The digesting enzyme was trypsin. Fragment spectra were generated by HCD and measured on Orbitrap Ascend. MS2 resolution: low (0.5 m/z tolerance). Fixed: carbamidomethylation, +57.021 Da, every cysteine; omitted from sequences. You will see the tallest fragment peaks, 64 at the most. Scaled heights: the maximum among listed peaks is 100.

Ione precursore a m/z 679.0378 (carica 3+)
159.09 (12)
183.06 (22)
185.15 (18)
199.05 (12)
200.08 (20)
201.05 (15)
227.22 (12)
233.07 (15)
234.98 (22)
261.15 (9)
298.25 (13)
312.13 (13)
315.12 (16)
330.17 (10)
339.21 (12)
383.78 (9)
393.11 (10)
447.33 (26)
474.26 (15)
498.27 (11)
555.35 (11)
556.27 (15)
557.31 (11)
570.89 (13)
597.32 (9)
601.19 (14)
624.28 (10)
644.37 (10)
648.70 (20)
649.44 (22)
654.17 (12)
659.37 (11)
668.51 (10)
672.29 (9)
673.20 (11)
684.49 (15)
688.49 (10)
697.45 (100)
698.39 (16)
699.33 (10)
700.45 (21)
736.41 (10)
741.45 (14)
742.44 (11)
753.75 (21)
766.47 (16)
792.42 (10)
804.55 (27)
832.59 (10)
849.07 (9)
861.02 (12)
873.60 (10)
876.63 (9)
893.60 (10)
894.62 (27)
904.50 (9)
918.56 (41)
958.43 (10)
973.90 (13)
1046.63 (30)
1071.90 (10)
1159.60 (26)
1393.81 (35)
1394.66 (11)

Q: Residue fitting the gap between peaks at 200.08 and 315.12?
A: The peaks are 115.04 apart, matching aspartate (D) with residue mass 115.03.

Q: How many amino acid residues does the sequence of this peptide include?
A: 18 amino acid residues.

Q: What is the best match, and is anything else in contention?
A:
#1 AQDITLPHLCSVLLAFAR[Label:13C(6)15N(4)] | 99%

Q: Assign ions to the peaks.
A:
| m/z | ion |
|---|---|
| 697.45 | y12++ |
| 918.56 | y16++ |
| 1393.81 | y12 |
| 1046.63 | y9 |
| 804.55 | y14++ |
| 1159.60 | y10 |
| 183.06 | b2-NH3 |
| 700.45 | y6 |
| 200.08 | b2 |
| 185.15 | y1 |
| 315.12 | b3 |
| 474.26 | y4 |
| 861.02 | y15++ |
| 659.37 | b12-H2O++ |
| 1394.66 | y12 13C |
| 673.20 | precursor-H2O+++ |
| 624.28 | b6-H2O |
| 688.49 | y12-H2O++ |
| 668.51 | b12++ |